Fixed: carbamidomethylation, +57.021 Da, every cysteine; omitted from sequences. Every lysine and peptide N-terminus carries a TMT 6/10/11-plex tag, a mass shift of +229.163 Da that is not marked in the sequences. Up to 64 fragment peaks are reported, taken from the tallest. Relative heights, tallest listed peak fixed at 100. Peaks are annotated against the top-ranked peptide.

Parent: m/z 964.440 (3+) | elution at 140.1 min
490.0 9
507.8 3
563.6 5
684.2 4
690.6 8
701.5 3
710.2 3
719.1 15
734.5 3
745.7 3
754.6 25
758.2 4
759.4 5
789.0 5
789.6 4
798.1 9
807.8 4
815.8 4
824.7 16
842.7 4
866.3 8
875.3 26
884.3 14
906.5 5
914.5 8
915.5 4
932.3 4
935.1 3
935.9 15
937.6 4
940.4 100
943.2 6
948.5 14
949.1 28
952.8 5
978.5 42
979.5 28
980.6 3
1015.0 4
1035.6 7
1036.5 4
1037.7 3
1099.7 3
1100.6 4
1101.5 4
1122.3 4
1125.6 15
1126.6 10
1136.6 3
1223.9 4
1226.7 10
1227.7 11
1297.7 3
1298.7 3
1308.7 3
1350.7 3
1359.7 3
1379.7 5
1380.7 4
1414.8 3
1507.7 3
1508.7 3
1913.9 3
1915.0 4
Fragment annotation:
- y6, 734.5
- y8, 978.5
- y8^2+, 490.0
- y9, 1125.6
- y10, 1226.7
- y11, 1297.7
- b5, 759.4
- b6, 906.5
- b7, 1035.6
- b8, 1136.6
- b10, 1308.7
- b11, 1379.7
- b11^2+, 690.6
- b12^2+, 719.1
- b13, 1507.7
- b13^2+, 754.6
- b14^2+, 798.1
- b16^2+, 884.3
- b17, 1913.9
- b14-H2O^2+, 789.0
- b15-H2O^2+, 824.7
- b16-H2O^2+, 875.3
- b17-H2O^2+, 948.5
- y8 M+1, 979.5
- b7 M+1, 1036.5
- y9 M+1, 1126.6
- b11 M+1, 1380.7
- b13 M+1, 1508.7
Plausible peptides: {"ADDLDFETGDAGASATFPM[+15.9949]QCSALR": 0.99}
Modified residues: oxidation on M19
Elemental formula: C118[13C]4H188N31[15N]O45S2
Intensity explained: 52%
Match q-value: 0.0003
Observed mass: 2890.298 Da
Order not shown by the fragments: A1-D5, G9-D10, P18-M19, Q20-R25

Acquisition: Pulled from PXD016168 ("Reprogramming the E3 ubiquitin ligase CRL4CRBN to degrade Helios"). Material from Homo sapiens was analysed. Experimental condition: run type: fraction series; strain: Jurkat; material: cells; health: T-cell acute lymphoblastic leukemia cell line; time: 4 hours; tmt channels: vehicle (DMSO) x3, ALV1 1 µM, ALV2 1 µM; fraction: 13. Digestion of the proteins employed trypsin. Data were collected with CID fragmentation on Orbitrap Fusion Lumos. The fragment scans are low resolution (about ±0.5 m/z).